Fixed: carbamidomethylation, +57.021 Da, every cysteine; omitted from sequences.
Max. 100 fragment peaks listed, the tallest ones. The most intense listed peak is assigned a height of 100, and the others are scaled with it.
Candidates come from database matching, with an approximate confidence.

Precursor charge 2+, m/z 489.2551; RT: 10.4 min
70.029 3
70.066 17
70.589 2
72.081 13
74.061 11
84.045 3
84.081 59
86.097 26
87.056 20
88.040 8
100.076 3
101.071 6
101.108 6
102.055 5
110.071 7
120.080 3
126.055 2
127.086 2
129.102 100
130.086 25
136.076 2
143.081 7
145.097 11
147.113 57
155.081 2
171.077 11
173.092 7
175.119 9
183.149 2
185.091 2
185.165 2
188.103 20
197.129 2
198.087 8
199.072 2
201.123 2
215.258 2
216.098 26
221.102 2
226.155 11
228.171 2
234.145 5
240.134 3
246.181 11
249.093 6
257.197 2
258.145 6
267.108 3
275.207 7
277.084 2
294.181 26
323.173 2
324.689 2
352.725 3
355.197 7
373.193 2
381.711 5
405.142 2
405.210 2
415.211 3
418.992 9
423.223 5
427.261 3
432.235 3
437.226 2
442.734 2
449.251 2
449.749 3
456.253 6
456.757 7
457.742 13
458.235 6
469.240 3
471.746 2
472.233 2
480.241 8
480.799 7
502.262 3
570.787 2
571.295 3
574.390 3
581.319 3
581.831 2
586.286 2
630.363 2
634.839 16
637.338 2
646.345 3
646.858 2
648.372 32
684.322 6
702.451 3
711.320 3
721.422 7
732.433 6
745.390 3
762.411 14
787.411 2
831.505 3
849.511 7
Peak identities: P immonium = 70.066, T immonium = 74.061, E-18 immonium = 84.045, K-17 immonium = 84.081, a1 = 87.056, K immonium = 101.108, E immonium = 102.055, F immonium = 120.080, y1-18 = 129.102, y1-17 = 130.086, y1 = 147.113, a2 = 188.103, b2-18 = 198.087, b2-17 = 199.072, b2 = 216.098, y2 = 294.181, y5^2+ = 324.689, int PKE = 355.197, y6^2+ = 381.711, y3-18 = 405.210, y3 = 423.223, y7^2+ = 432.235, int NPKE = 469.240, int PKEF = 502.262, y5-18 = 630.363, y5 = 648.372, y6-17 = 745.390, y6 = 762.411
Best hit: NTNPKEFK
Assignment confidence: almost certain, 99%
Molecular formula: C43H68N12O14 | Backbone bonds with an ion: 6 of 7 | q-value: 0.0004 | Stretches of unproven order: P4-K5

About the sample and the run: The sample originates from Nasonia vitripennis. Digested with trypsin. The mass spectrometer was Q Exactive HF.